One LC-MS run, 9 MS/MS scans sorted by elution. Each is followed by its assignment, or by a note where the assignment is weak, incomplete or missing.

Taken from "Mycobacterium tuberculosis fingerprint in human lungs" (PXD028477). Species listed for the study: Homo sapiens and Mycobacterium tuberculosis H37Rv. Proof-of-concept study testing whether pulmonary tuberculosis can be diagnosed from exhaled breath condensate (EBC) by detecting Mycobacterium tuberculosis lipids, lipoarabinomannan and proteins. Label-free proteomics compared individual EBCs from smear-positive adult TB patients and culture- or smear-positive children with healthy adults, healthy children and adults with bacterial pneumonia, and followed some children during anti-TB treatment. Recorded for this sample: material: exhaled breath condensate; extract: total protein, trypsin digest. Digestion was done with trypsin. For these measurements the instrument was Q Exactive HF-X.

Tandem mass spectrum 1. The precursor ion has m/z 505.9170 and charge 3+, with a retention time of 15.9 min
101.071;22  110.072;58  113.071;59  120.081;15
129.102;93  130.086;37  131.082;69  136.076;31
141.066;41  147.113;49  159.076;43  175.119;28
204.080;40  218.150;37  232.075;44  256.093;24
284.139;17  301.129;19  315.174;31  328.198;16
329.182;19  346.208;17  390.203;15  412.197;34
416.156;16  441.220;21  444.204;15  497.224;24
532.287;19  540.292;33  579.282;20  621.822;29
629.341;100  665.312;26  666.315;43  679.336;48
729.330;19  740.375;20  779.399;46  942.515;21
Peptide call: GTDYHK[Carbamidomethyl]QPWQAK
Estimated probability: 75%
Annotated peaks:
101.071;22 [immonium Q]  110.072;58 [immonium H]  113.071;59 [?]  120.081;15 [?]
129.102;93 [y1-H2O]  130.086;37 [y1-NH3]  131.082;69 [a2]  136.076;31 [immonium Y]
141.066;41 [b2-H2O]  147.113;49 [y1]  159.076;43 [b2]  175.119;28 [?]
204.080;40 [?]  218.150;37 [y2]  232.075;44 [?]  256.093;24 [b3-H2O]
284.139;17 [int(PW)]  301.129;19 [int(YH)]  315.174;31 [y5^2]  328.198;16 [y3-H2O]
329.182;19 [y3-NH3]  346.208;17 [y3]  390.203;15 [?]  412.197;34 [int(QPW)]
416.156;16 [int(DYH)]  441.220;21 [?]  444.204;15 [b7^2]  497.224;24 [?]
532.287;19 [y4]  540.292;33 [y8^2]  579.282;20 [?]  621.822;29 [y9^2]
629.341;100 [y5]  665.312;26 [?]  666.315;43 [?]  679.336;48 [y10^2]
729.330;19 [?]  740.375;20 [y6-NH3]  779.399;46 [?]  942.515;21 [y7]

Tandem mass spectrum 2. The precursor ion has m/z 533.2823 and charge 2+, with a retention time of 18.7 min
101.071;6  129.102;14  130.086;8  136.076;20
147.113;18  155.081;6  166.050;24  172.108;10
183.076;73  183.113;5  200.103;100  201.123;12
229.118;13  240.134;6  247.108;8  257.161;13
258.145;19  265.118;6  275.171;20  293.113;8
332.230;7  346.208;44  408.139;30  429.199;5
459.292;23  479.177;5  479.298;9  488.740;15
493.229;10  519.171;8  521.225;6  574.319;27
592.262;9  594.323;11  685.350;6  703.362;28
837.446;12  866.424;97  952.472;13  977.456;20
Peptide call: LDGSVDFK[Carbamidomethyl]K
Estimated probability: 75%
Annotated peaks:
101.071;6 [?]  129.102;14 [y1-H2O]  130.086;8 [y1-NH3]  136.076;20 [?]
147.113;18 [y1]  155.081;6 [?]  166.050;24 [?]  172.108;10 [?]
183.076;73 [?]  183.113;5 [?]  200.103;100 [?]  201.123;12 [a2]
229.118;13 [b2]  240.134;6 [?]  247.108;8 [?]  257.161;13 [?]
258.145;19 [a3]  265.118;6 [?]  275.171;20 [?]  293.113;8 [?]
332.230;7 [y2]  346.208;44 [?]  408.139;30 [?]  429.199;5 [?]
459.292;23 [?]  479.177;5 [?]  479.298;9 [y3]  488.740;15 [?]
493.229;10 [?]  519.171;8 [?]  521.225;6 [?]  574.319;27 [?]
592.262;9 [?]  594.323;11 [y4]  685.350;6 [?]  703.362;28 [?]
837.446;12 [y7]  866.424;97 [?]  952.472;13 [y8]  977.456;20 [?]

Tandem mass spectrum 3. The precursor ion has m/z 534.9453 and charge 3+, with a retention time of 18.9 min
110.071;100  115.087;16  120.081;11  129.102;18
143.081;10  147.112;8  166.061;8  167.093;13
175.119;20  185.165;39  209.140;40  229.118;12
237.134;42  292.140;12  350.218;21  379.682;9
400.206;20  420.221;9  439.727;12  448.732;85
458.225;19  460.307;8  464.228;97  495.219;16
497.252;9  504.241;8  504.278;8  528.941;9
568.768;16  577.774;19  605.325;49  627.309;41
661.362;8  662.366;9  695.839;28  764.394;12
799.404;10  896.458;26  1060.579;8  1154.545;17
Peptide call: no confident match

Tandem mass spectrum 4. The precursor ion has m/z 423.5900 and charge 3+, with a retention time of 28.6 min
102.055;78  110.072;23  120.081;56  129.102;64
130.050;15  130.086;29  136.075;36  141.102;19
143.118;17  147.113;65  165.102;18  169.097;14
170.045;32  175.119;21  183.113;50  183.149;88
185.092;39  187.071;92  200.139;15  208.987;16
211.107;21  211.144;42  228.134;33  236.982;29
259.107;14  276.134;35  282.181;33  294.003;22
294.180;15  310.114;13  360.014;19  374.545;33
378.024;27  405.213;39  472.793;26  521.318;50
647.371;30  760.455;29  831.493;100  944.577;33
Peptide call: INPLALK[Carbamidomethyl]ESVK
Estimated probability: 65%
Annotated peaks:
102.055;78 [immonium E]  110.072;23 [?]  120.081;56 [?]  129.102;64 [y1-H2O]
130.050;15 [?]  130.086;29 [y1-NH3]  136.075;36 [?]  141.102;19 [?]
143.118;17 [?]  147.113;65 [y1]  165.102;18 [?]  169.097;14 [?]
170.045;32 [?]  175.119;21 [?]  183.113;50 [?]  183.149;88 [?]
185.092;39 [?]  187.071;92 [?]  200.139;15 [a2]  208.987;16 [?]
211.107;21 [b2-NH3]  211.144;42 [?]  228.134;33 [b2]  236.982;29 [?]
259.107;14 [?]  276.134;35 [?]  282.181;33 [int(PLA)]  294.003;22 [?]
294.180;15 [?]  310.114;13 [?]  360.014;19 [?]  374.545;33 [?]
378.024;27 [?]  405.213;39 [?]  472.793;26 [y8^2]  521.318;50 [y9^2]
647.371;30 [y5]  760.455;29 [y6]  831.493;100 [y7]  944.577;33 [y8]

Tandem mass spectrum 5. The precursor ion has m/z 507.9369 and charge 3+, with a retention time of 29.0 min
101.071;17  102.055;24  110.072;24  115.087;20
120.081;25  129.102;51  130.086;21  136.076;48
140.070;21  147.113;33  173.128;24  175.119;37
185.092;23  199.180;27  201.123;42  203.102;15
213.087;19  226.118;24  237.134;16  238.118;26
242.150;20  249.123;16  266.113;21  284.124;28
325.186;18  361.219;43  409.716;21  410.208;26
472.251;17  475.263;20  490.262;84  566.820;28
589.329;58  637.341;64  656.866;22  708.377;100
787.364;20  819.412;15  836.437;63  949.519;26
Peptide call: ETAASLLQAGYK[Carbamidomethyl]GR
Estimated probability: 35%
Annotated peaks:
101.071;17 [immonium Q]  102.055;24 [a1]  110.072;24 [?]  115.087;20 [?]
120.081;25 [?]  129.102;51 [?]  130.086;21 [?]  136.076;48 [immonium Y]
140.070;21 [?]  147.113;33 [?]  173.128;24 [int(SL-CO)]  175.119;37 [y1]
185.092;23 [?]  199.180;27 [?]  201.123;42 [int(SL)]  203.102;15 [a2]
213.087;19 [b2-H2O]  226.118;24 [?]  237.134;16 [?]  238.118;26 [?]
242.150;20 [int(LQ)]  249.123;16 [?]  266.113;21 [?]  284.124;28 [b3-H2O]
325.186;18 [?]  361.219;43 [?]  409.716;21 [?]  410.208;26 [y7-NH3^2]
472.251;17 [?]  475.263;20 [y8^2]  490.262;84 [?]  566.820;28 [?]
589.329;58 [?]  637.341;64 [y5]  656.866;22 [?]  708.377;100 [y6]
787.364;20 [?]  819.412;15 [y7-NH3]  836.437;63 [y7]  949.519;26 [y8]

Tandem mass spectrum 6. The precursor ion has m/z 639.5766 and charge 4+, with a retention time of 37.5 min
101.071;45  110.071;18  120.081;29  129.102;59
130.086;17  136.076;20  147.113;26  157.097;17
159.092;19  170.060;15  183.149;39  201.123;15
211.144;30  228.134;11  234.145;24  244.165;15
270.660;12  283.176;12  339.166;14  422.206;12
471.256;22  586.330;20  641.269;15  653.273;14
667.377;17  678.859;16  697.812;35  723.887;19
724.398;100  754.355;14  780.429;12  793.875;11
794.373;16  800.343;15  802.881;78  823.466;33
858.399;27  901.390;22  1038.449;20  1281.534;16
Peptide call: TPK[Carbamidomethyl]SPVGVQPILNEHTFC[Carbamidomethyl]AGMSK
Estimated probability: 40%
Competing matches: [Carbamidomethyl]-TPKSPVGVQPILNEHTFC[Carbamidomethyl]AGMSK, probability 35%
These differ only in where the modification sits.
Annotated peaks (first sequence):
101.071;45 [immonium Q]  110.071;18 [immonium H]  120.081;29 [immonium F]  129.102;59 [y1-H2O]
130.086;17 [y1-NH3]  136.076;20 [?]  147.113;26 [y1]  157.097;17 [int(VG)]
159.092;19 [?]  170.060;15 [?]  183.149;39 [int(PI-CO)]  201.123;15 [?]
211.144;30 [int(PI)]  228.134;11 [int(VQ)]  234.145;24 [y2]  244.165;15 [?]
270.660;12 [?]  283.176;12 [int(PK[Carbamidomethyl])]  339.166;14 [?]  422.206;12 [y4]
471.256;22 [b4]  586.330;20 [?]  641.269;15 [y11^2]  653.273;14 [y6]
667.377;17 [b6]  678.859;16 [?]  697.812;35 [y12^2]  723.887;19 [?]
724.398;100 [b7]  754.355;14 [y13^2]  780.429;12 [?]  793.875;11 [y14-H2O^2]
794.373;16 [y14-NH3^2]  800.343;15 [y7]  802.881;78 [y14^2]  823.466;33 [b8]
858.399;27 [y15-NH3^2]  901.390;22 [y8]  1038.449;20 [y9]  1281.534;16 [y11]

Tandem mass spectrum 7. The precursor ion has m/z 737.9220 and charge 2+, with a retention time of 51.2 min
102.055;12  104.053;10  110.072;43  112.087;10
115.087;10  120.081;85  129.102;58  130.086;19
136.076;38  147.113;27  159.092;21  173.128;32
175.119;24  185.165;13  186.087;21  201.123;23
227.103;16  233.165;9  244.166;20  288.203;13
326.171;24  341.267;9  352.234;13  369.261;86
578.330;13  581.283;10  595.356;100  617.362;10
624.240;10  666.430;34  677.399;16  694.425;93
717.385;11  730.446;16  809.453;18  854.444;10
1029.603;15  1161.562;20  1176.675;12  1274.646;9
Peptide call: ANLFNK[Carbamidomethyl]LVTELR
Estimated probability: 75%
Annotated peaks:
102.055;12 [immonium E]  104.053;10 [?]  110.072;43 [?]  112.087;10 [immonium R-NH3]
115.087;10 [?]  120.081;85 [immonium F]  129.102;58 [?]  130.086;19 [?]
136.076;38 [?]  147.113;27 [?]  159.092;21 [?]  173.128;32 [?]
175.119;24 [y1]  185.165;13 [?]  186.087;21 [b2]  201.123;23 [?]
227.103;16 [?]  233.165;9 [?]  244.166;20 [?]  288.203;13 [y2]
326.171;24 [?]  341.267;9 [?]  352.234;13 [?]  369.261;86 [?]
578.330;13 [?]  581.283;10 [?]  595.356;100 [?]  617.362;10 [y5]
624.240;10 [?]  666.430;34 [?]  677.399;16 [?]  694.425;93 [?]
717.385;11 [?]  730.446;16 [y6]  809.453;18 [?]  854.444;10 [?]
1029.603;15 [y8]  1161.562;20 [?]  1176.675;12 [y9]  1274.646;9 [?]

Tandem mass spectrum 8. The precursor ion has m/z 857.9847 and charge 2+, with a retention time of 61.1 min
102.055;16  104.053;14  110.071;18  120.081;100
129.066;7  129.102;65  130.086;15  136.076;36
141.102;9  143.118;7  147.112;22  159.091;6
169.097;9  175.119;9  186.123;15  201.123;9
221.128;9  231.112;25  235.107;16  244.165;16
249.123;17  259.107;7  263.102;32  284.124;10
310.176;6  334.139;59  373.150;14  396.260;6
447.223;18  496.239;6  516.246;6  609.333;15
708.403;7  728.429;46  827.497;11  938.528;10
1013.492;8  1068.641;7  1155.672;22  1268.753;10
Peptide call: DFALLSLQVPLK[Carbamidomethyl]DAK
Estimated probability: 35%
Annotated peaks:
102.055;16 [?]  104.053;14 [?]  110.071;18 [?]  120.081;100 [immonium F]
129.066;7 [?]  129.102;65 [y1-H2O]  130.086;15 [y1-NH3]  136.076;36 [?]
141.102;9 [?]  143.118;7 [?]  147.112;22 [y1]  159.091;6 [?]
169.097;9 [?]  175.119;9 [?]  186.123;15 [?]  201.123;9 [y2-NH3]
221.128;9 [?]  231.112;25 [?]  235.107;16 [a2]  244.165;16 [?]
249.123;17 [?]  259.107;7 [?]  263.102;32 [b2]  284.124;10 [?]
310.176;6 [?]  334.139;59 [b3]  373.150;14 [?]  396.260;6 [int(PLK[Carbamidomethyl])]
447.223;18 [b4]  496.239;6 [?]  516.246;6 [?]  609.333;15 [?]
708.403;7 [?]  728.429;46 [y6]  827.497;11 [y7]  938.528;10 [y8-NH3]
1013.492;8 [?]  1068.641;7 [y9]  1155.672;22 [y10]  1268.753;10 [y11]

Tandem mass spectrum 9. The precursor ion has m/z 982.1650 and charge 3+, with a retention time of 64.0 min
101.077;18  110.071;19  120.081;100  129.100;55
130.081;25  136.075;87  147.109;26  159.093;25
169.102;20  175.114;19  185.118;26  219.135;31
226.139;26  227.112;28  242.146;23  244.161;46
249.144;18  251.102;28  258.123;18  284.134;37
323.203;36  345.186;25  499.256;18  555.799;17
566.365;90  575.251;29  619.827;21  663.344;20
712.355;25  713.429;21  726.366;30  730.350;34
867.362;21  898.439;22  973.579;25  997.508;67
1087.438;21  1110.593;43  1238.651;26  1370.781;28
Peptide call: YGPPC[Carbamidomethyl]PSC[Carbamidomethyl]PAPEFLGGPSVFLFPPKPK selected as M+1
Estimated probability: 35%
Annotated peaks:
101.077;18 [?]  110.071;19 [?]  120.081;100 [immonium F]  129.100;55 [y1-H2O]
130.081;25 [?]  136.075;87 [immonium Y]  147.109;26 [?]  159.093;25 [?]
169.102;20 [?]  175.114;19 [?]  185.118;26 [?]  219.135;31 [?]
226.139;26 [?]  227.112;28 [?]  242.146;23 [?]  244.161;46 [y2]
249.144;18 [?]  251.102;28 [?]  258.123;18 [?]  284.134;37 [?]
323.203;36 [?]  345.186;25 [?]  499.256;18 [?]  555.799;17 [?]
566.365;90 [y5]  575.251;29 [?]  619.827;21 [?]  663.344;20 [?]
712.355;25 [?]  713.429;21 [y6]  726.366;30 [?]  730.350;34 [?]
867.362;21 [?]  898.439;22 [?]  973.579;25 [y8]  997.508;67 [?]
1087.438;21 [b10]  1110.593;43 [?]  1238.651;26 [?]  1370.781;28 [y13]